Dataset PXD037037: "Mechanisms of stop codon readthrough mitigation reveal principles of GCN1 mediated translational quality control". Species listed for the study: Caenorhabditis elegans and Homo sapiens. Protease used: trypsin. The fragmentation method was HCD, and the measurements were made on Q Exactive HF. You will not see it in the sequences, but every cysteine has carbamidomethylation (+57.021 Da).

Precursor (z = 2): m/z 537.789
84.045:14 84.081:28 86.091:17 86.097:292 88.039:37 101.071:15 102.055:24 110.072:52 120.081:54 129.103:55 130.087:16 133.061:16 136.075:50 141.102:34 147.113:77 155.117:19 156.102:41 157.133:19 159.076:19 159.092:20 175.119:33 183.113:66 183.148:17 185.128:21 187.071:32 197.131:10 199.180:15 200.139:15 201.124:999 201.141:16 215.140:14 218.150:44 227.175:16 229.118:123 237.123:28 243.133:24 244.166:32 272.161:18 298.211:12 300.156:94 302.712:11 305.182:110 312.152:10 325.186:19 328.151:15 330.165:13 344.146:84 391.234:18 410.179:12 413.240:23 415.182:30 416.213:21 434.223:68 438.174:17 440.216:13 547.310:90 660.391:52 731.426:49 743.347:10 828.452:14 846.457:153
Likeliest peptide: DIDALLESAK [99%]
Matched intensity: 80%
Protein's organism: Caenorhabditis elegans
Order not fixed by the main ion series: D1-I2
Assignments: E-H2O immonium (84.05); K-NH3 immonium (84.08); L/I immonium (86.10); a1 (88.04); E immonium (102.06); y1-H2O (129.10); y1-NH3 (130.09); y1 (147.11); internal-AL-CO (157.13); internal-SA (159.08); internal-AL (185.13); internal-DA (187.07); internal-LL-CO (199.18); y2-H2O (200.14); a2 (201.12); internal-LE-CO (215.14); y2 (218.15); internal-LL (227.18); b2 (229.12); internal-LE (243.13); internal-ALL (298.21); internal-IDA (300.16); y3 (305.18); internal-LES (330.17); b3 (344.15); internal-IDAL (413.24); b4 (415.18); y4-H2O (416.21); y4 (434.22); y5 (547.31); y6 (660.39); y7 (731.43); y8-H2O (828.45); y8 (846.46)